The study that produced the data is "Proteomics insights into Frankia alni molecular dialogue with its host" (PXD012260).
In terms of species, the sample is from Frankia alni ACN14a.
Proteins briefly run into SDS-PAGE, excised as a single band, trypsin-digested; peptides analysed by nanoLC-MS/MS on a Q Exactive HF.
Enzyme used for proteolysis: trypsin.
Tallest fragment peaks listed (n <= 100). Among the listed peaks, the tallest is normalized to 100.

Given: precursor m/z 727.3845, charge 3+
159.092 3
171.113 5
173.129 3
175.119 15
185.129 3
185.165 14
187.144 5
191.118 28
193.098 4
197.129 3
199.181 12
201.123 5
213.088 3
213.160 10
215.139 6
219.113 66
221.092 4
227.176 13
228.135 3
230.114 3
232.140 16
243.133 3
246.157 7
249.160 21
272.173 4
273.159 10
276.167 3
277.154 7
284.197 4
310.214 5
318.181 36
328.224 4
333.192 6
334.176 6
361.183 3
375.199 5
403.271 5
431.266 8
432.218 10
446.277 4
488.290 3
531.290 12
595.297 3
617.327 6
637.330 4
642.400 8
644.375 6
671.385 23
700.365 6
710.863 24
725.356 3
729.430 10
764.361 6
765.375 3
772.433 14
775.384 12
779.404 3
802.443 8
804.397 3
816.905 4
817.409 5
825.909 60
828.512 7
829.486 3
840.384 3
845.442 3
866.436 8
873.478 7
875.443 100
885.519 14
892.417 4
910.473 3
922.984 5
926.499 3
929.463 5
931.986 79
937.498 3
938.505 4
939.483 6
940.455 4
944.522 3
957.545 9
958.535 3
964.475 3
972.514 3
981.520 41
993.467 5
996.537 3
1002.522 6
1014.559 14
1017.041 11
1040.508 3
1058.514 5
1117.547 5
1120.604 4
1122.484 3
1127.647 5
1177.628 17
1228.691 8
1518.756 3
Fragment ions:
mz,ion
175.119,y1 +R
232.140,y2 +G
361.183,y3 +E
432.218,y4 +A
531.290,y5 +V
644.375,y6 +L
802.443,y8 +GT
873.478,y9 +A
1002.522,y10 +E
1117.547,y11 +D
637.330,y12^2+ +R
710.863,y13^2+ +F
775.384,y14^2+ +E
825.909,y15^2+ +T
875.443,y16^2+ +V
931.986,y17^2+ +I
981.520,y18^2+ +V
1017.041,y19^2+ +A
219.113,b2 +FA
318.181,b3 +V
431.266,b4 +I
922.984,y17-H2O^2+
972.514,y18-H2O^2+
1518.756,b14-H2O
191.118,a2
403.271,a4
171.113,internal-AV
173.129,internal-VT-CO
185.165,internal-VI-CO
187.144,internal-TL-CO
197.129,internal-TL-H2O
201.123,internal-VT
213.160,internal-VI
215.139,internal-TL
230.114,internal-AGT
284.197,internal-AVI
Candidates:
* FAVIVTEFRDEAGTLVAEGR	very high
Mass error: +2.0 ppm | Intensity explained: 62% | Cleavages seen: 18 of 19 | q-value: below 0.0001 | Source protein: FAS1-like dehydratase domain-containing protein (FRAAL3372, Q0RKE2) | Protein positions: 111-130 | Organism: Frankia alni